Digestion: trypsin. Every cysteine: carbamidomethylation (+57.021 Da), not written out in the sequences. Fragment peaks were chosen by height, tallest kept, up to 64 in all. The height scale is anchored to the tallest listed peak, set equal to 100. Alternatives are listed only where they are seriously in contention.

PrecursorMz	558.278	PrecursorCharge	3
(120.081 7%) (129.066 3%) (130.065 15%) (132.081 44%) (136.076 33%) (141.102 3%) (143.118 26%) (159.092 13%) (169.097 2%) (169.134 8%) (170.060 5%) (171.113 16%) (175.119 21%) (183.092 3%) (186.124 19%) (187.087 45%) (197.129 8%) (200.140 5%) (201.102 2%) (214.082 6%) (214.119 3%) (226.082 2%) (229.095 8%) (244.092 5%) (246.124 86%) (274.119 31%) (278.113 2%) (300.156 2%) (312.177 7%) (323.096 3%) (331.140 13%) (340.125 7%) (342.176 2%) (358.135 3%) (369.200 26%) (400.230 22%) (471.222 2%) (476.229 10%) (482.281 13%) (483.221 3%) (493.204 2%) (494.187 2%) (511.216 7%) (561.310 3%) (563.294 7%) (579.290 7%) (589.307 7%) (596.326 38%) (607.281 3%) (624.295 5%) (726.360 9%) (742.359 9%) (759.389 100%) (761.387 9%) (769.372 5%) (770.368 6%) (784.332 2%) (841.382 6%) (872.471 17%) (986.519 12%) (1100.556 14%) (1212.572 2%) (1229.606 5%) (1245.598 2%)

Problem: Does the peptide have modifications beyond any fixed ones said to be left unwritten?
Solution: Modifications to report: none.

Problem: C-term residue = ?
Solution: R, arginine.

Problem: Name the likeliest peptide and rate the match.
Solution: SWGLENNIYNLGHR
Match confidence: 99%

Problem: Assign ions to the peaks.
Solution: 759.389 (y6) | 246.124 (a2) | 596.326 (y5) | 136.076 (immonium Y) | 274.119 (b2) | 369.200 (y3) | 143.118 (int GL-28) | 175.119 (y1) | 872.471 (y7) | 171.113 (int GL) | 1100.556 (y9) | 482.281 (y4) | 331.140 (b3) | 159.092 (immonium W) | 986.519 (y8) | 742.359 (y6-17) | 229.095 (int NN) | 312.177 (y2) | 340.125 (int ENN-18) | 579.290 (y5-17) | 1229.606 (y10) | 244.092 (int EN) | 358.135 (int ENN) | 300.156 (int GLE) | 784.332 (b7-17) | 471.222 (int LENN) | 1212.572 (y10-17) | 278.113 (int YN) | 226.082 (int EN-18) | 342.176 (int NNI)

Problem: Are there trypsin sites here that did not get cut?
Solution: Missed sites: 0.